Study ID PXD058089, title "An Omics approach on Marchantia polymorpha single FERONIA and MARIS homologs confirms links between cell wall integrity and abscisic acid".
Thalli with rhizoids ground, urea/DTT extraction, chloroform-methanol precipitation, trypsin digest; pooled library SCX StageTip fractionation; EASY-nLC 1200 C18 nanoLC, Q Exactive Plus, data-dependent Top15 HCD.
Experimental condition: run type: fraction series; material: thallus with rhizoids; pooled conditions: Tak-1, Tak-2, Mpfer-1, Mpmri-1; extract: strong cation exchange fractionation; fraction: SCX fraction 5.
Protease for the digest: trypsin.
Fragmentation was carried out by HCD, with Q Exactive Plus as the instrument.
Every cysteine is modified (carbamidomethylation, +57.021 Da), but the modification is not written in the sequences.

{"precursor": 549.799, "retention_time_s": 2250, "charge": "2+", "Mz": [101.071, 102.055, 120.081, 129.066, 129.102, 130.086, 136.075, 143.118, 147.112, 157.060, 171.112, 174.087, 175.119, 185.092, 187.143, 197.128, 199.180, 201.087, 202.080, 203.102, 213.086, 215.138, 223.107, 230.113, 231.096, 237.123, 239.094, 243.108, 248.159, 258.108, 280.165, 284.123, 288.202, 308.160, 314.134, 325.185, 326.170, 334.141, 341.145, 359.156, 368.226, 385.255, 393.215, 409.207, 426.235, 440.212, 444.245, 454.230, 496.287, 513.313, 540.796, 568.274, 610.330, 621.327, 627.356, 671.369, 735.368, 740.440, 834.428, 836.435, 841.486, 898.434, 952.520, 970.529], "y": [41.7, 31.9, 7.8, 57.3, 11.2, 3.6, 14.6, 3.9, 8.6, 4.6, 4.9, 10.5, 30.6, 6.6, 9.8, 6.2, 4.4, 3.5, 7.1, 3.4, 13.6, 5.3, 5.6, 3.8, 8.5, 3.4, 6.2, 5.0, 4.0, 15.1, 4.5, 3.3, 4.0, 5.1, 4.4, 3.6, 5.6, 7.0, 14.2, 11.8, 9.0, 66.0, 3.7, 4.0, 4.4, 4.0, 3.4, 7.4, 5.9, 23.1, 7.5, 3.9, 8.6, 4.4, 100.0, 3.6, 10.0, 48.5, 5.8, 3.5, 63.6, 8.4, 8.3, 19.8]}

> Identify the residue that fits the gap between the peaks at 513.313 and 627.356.
gap=114.043; residue=asparagine (N); residue mass=114.043

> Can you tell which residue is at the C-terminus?
Residue: arginine (R).

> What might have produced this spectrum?
GAETLNQPLR, 99%

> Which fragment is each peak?
101.07 (a2) | 102.06 (Imm-E) | 129.07 (b2) | 175.12 (y1) | 187.14 (int. TL-CO) | 197.13 (int. TL-H2O) | 201.09 (int. AE) | 203.10 (int. ET-CO) | 213.09 (int. ET-H2O) | 215.14 (int. TL) | 230.11 (a3) | 231.10 (int. ET) | 243.11 (int. NQ) | 258.11 (b3) | 288.20 (y2) | 341.15 (b4-H2O) | 359.16 (b4) | 368.23 (y3-NH3) | 385.26 (y3) | 454.23 (b5-H2O) | 496.29 (y4-NH3) | 513.31 (y4) | 540.80 (parent-H2O++) | 568.27 (b6-H2O) | 610.33 (y5-NH3) | 627.36 (y5) | 740.44 (y6) | 841.49 (y7) | 952.52 (y8-H2O) | 970.53 (y8)
Likely also present: NSYNDLM[+15.9949]VK, 2+, precursor 550.26. Ions: 147.11 (y1) | 202.08 (b2) | 393.22 (y3) | 621.33 (y5) | 735.37 (y6) | 898.43 (y7)